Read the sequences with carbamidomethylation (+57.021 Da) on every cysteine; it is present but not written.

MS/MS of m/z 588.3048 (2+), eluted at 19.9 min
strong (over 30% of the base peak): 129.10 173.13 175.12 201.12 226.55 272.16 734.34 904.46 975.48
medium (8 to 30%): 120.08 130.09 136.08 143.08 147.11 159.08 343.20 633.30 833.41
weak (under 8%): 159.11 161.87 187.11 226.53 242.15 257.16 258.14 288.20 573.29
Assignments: 175.12 -> y1, 633.30 -> y5, 734.34 -> y6, 833.41 -> y7, 904.46 -> y8, 975.48 -> y9, 201.12 -> b2, 272.16 -> b3, 343.20 -> b4, 173.13 -> a2, 143.08 -> AA internal, 242.15 -> AAV internal
ID: SLAAVTSQNER 0.99
Molecular formula: C47H82N16O19; Calculated monoisotopic mass: 1174.5942 Da; Mass error: +0.7 ppm; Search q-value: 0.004; Precursor neutral mass: 1174.595 Da; Stretches of unproven order: S1-L2, S7-E10

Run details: Experimental condition: material: tomb wall material. Proteins were subjected to digestion with trypsin. Spectra from Orbitrap Exploris 480.